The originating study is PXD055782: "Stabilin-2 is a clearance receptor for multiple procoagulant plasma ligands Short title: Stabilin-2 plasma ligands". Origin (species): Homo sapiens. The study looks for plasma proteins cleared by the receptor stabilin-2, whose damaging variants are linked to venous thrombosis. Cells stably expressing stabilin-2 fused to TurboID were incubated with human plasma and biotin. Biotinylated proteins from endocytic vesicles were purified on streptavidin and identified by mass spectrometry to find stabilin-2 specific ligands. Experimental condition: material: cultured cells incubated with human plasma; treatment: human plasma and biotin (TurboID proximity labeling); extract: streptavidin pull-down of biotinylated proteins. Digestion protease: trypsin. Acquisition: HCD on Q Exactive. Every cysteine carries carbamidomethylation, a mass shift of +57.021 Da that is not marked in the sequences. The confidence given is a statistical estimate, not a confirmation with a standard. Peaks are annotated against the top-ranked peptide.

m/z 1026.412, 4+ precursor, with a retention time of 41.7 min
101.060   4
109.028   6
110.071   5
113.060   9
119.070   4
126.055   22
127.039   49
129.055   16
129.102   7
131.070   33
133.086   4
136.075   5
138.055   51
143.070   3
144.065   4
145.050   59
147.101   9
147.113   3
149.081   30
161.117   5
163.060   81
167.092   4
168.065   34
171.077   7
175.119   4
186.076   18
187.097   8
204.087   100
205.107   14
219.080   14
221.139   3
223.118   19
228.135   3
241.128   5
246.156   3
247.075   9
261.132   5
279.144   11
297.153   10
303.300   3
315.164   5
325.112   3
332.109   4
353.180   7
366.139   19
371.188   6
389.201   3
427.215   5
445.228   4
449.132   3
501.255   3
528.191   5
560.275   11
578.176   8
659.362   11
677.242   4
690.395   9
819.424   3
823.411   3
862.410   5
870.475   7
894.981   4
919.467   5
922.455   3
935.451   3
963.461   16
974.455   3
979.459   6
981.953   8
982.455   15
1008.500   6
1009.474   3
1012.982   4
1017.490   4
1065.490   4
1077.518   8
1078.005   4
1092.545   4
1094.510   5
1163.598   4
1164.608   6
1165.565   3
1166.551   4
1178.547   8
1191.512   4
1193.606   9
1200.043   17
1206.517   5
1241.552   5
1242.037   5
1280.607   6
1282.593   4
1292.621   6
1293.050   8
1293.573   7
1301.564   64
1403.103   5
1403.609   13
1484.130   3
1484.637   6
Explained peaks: {"y1 +K": 147.113, "y6": 690.395, "y7 +E": 819.424, "y8 +C": 979.459, "y9 +L": 1092.545, "y10 +T": 1193.606, "b2 +DM": 247.075, "b4 +SD": 449.132, "b5 +E": 578.176, "b6 +V": 677.242, "y1-18": 129.102, "a2": 219.080, "ox HexNAc fragment": 138.055, "ox HexNAc fragment": 144.065, "ox HexNAc-2H2O": 168.065, "ox HexNAc-H2O": 186.076, "ox HexNAc": 204.087, "ox HexHexNAc": 366.139, "ox Hex2HexNAc": 528.191, "Y0^2": 1200.043, "Y1^2": 1301.564, "Y2^2": 1403.103, "Y3^2": 1484.130, "internal NVT-18": 297.153, "internal NVT": 315.164, "internal SDE": 332.109, "Y2^2 iso1": 1403.609, "Y3^2 iso1": 1484.637}
Peptide call: DMSDEVGCVN(HexNAc2Hex8)VTLCEGPNKFK with an M+1 precursor
Assignment confidence: 90%
Formula: C163H265N29O86S3
Calculated monoisotopic mass: 4100.6417 Da
Bond coverage: 10 of 20
Protein match: Low-density lipoprotein receptor (LDLR, P01130)
Residues: 263-283
Organism: Homo sapiens
Neutral mass: 4101.619 Da (M+1 peak)